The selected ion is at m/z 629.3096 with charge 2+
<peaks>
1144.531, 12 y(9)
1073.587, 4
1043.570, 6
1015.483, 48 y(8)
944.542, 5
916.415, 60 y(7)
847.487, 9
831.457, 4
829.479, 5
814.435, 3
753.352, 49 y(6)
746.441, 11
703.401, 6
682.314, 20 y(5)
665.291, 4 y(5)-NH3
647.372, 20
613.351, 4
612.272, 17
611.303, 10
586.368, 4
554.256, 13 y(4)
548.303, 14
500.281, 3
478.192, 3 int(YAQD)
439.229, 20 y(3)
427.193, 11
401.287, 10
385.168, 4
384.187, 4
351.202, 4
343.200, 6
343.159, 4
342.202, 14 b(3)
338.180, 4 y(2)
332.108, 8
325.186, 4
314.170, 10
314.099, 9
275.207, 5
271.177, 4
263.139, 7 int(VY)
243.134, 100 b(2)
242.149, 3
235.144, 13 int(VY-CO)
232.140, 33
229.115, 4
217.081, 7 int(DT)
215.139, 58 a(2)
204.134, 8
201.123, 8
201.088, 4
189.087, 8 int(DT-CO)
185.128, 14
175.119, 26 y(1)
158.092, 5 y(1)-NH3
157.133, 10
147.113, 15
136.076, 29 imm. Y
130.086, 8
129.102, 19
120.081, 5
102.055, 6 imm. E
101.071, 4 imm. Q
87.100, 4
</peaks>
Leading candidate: IEVYAQDTYR [99%]
Precursor error: +0.7 ppm
Intensity explained: 60%
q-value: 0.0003
Protein: TonB-dependent receptor domain protein (PBR_1931, D8DWA3)
Observed mass: 1256.605 Da
Order not shown by the fragments: none
Likely co-fragmented peptide: IAELQAELDKK/2 at m/z 629.36, with 147.113 [y(1)]; 185.128 [b(2)]; 275.207 [y(2)]; 314.170 [b(3)]; 703.401 [y(6)]; 831.457 [y(7)]; 944.542 [y(8)]; 1073.587 [y(9)]

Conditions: The biological source of the sample is Segatella baroniae B14. The digestion used trypsin. Instrument: Q Exactive HF (fragmentation by HCD).